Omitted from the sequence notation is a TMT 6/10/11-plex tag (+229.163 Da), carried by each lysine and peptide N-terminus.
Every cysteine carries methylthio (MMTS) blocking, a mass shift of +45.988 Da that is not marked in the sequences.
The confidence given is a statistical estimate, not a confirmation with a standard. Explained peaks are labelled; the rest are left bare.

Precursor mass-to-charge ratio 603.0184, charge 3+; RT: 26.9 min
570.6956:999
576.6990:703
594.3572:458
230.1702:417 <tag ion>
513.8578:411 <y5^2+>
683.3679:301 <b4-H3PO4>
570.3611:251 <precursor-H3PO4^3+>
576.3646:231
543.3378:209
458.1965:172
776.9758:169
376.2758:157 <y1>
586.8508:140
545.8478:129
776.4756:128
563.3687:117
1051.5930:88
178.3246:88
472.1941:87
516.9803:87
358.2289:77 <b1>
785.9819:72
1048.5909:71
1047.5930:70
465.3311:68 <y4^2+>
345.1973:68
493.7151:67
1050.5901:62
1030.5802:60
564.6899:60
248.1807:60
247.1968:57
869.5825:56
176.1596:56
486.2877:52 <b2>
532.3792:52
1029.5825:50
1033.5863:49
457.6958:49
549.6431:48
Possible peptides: {"QQQS[Phospho]PPKVK": "99%"}
PTMs: phosphorylation on S4
Formula: C69[13C]12H139N17[15N]3O23P
Species: Mus musculus
Neutral mass: 1806.033 Da
Order not shown by the fragments: Q3-S4, P6-V8

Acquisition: The sample was sourced from Mus musculus. Sample conditions: strain: C57BL/6J; material: quadriceps muscle; extract: TiO2 phosphopeptide enrichment (acetyl-lysine flow-through); sex: male; mixed groups: young, aged, aged + Corylin, pooled reference. The enzyme used for digestion was trypsin. The mass spectrometer used for acquisition was Orbitrap Fusion Lumos.